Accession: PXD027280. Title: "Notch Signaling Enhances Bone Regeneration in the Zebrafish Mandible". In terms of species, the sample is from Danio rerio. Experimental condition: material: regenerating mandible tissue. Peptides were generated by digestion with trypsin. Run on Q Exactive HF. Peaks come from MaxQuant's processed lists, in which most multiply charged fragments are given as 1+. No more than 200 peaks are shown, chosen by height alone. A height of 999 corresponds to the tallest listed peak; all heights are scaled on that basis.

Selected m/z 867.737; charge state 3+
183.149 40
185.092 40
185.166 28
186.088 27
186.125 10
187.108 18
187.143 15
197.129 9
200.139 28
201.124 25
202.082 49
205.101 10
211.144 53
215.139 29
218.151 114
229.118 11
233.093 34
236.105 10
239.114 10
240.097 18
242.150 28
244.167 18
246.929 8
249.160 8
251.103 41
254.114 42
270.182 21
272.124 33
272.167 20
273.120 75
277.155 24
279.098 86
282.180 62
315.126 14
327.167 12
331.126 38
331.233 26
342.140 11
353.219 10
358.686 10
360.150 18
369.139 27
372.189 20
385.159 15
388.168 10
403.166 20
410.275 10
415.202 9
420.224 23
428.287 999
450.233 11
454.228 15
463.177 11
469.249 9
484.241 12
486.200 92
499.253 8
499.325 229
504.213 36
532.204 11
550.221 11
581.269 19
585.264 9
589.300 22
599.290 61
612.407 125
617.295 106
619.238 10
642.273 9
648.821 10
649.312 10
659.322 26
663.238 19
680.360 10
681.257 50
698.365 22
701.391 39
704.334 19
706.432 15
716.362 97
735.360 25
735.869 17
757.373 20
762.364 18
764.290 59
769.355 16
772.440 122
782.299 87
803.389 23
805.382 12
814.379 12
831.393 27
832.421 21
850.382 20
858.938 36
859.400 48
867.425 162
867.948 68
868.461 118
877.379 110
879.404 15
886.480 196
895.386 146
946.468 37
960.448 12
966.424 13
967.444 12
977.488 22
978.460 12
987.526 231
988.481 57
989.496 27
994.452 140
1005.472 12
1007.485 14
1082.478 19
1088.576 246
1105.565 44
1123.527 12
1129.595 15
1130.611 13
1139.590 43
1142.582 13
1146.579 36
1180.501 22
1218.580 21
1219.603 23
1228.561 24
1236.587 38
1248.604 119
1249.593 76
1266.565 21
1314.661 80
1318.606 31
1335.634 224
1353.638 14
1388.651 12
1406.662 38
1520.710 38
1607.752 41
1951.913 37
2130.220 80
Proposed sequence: YDPSSMTIVSNASC[Carbamidomethyl]TTNC[Carbamidomethyl]LAPLAK (confidence 99%)
Calculated mass: 2600.1921 Da | Bonds covered: 20 of 23 | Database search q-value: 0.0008 | Protein: Glyceraldehyde-3-phosphate dehydrogenase 2 (gapdh-2, Q5MJ86) | Protein's organism: Danio rerio
Assignments: 183.149 (int. PL-CO), 185.092 (int. PS), 186.088 (int. NA), 187.108 (int. VS), 187.143 (int. TI-CO), 197.129 (int. TI-H2O), 200.139 (y2-H2O), 201.124 (y2-NH3), 202.082 (int. SN), 205.101 (int. MT-CO), 211.144 (int. PL), 215.139 (int. TI), 218.151 (y2), 233.093 (int. MT), 251.103 (a2), 254.114 (int. PSS-H2O), 272.124 (int. PSS), 273.120 (int. SNA), 279.098 (b2), 282.180 (int. LAP), 331.233 (y3), 353.219 (int. APLA), 360.150 (int. SNAS), 372.189 (int. VSNA), 388.168 (int. NC[Carbamidomethyl]L), 403.166 (int. PSSM), 410.275 (y4-H2O), 428.287 (y4), 463.177 (b4), 499.325 (y5), 504.213 (int. PSSMT), 532.204 (b5-H2O), 550.221 (b5), 612.407 (y6), 617.295 (int. PSSMTI), 659.322 (y12-H2O++), 663.238 (b6-H2O), 681.257 (b6), 764.290 (b7-H2O), 772.440 (y7), 782.299 (b7), 877.379 (b8-H2O), 886.480 (y8), 895.386 (b8), 987.526 (y9), 994.452 (b9), 1088.576 (y10), 1248.604 (y11), 1266.565 (b12), 1318.606 (y12-NH3), 1335.634 (y12), 1388.651 (y13-H2O), 1406.662 (y13), 1520.710 (y14), 1607.752 (y15)